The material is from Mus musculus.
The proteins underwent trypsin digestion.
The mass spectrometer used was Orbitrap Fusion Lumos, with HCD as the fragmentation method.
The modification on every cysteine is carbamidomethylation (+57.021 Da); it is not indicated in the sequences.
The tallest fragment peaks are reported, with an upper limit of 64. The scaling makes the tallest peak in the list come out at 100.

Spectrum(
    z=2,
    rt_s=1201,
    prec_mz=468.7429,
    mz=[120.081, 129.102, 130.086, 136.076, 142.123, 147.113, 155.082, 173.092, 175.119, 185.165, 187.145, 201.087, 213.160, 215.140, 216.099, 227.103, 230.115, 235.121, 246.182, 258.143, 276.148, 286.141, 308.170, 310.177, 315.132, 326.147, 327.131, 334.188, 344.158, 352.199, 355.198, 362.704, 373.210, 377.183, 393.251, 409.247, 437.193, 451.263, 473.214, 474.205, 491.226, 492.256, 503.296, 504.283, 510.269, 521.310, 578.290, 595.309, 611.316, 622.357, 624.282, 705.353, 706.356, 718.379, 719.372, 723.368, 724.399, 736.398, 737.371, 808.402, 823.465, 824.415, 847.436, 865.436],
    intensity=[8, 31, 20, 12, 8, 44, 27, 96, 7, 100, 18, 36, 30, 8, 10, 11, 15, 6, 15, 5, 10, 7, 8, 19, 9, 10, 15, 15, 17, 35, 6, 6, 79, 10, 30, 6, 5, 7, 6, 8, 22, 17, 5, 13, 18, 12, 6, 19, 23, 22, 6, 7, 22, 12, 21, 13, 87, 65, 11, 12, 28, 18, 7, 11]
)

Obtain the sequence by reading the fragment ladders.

The 2+ precursor ion, m/z 468.7429, has neutral mass 935.471 Da.

With water plus a proton (19.018) as the starting point, the y ladder from the C-terminus reads:
y1 147.113: +128.095 = K
y2 246.182: +99.069 = V
y3 393.251: +147.069 = F
y4 521.310: +128.059 = Q
y5 622.357: +101.047 = T
y6 736.398: +114.041 = N
y7 865.436: +129.038 = E
Subtract the last y ion from the whole peptide (MH+): 71.04 = A

b-ion ladder, read starting at the N-terminus, from a single proton (1.007):
b2 201.087: +200.080 = maybe A + E; order not shown
b3 315.132: +114.045 = N

Result: AENTQFVK, 935.471 Da (calculated).

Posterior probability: 99%
Labelled peaks: 173.092 -> a2, 736.398 -> y6, 147.113 -> y1, 201.087 -> b2, 129.102 -> y1-H2O, 393.251 -> y3, 491.226 -> int NTQF, 622.357 -> y5, 719.372 -> y6-NH3, 130.086 -> y1-NH3, 344.158 -> int NTQ, 246.182 -> y2, 504.283 -> y4-NH3, 521.310 -> y4, 865.436 -> y7, 326.147 -> int NTQ-H2O, 377.183 -> int TQF, 315.132 -> b3, 120.081 -> Imm-F, 847.436 -> y7-H2O, 503.296 -> y4-H2O
Looks chimeric with: LVLTHPEK/2 at m/z 468.78, with 213.160 -> b2, 373.210 -> y3, 510.269 -> y4, 611.316 -> y5, 724.399 -> y6, 823.465 -> y7